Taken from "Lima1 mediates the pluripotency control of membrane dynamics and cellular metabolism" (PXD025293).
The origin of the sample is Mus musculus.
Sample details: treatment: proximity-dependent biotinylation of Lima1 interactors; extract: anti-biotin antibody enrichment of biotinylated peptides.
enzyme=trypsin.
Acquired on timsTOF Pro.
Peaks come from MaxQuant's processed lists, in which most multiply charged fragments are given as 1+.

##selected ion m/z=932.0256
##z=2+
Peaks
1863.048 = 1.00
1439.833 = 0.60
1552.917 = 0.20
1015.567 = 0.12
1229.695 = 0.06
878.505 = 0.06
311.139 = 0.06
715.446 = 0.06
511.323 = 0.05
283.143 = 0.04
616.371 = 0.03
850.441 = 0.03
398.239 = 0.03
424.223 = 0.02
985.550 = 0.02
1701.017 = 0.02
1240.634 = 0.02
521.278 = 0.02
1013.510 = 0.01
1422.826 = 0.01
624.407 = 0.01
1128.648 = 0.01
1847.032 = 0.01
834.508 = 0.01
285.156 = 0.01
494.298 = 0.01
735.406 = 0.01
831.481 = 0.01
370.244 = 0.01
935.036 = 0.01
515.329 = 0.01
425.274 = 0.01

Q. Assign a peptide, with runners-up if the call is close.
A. YFLPITLHYVTQVIR [confident]

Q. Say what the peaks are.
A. 515.329 (y4) | 616.371 (y5 +T) | 715.446 (y6 +V) | 878.505 (y7 +Y) | 1015.567 (y8 +H) | 1128.648 (y9 +L) | 1229.695 (y10 +T) | 1439.833 (y12 +PI) | 1552.917 (y13 +L) | 311.139 (b2 +YF) | 424.223 (b3 +L) | 521.278 (b4 +P) | 735.406 (b6 +IT) | 985.550 (b8 +LH) | 370.244 (y3-NH3) | 283.143 (a2) | 1863.048 (parent) | 425.274 (internal LPIT)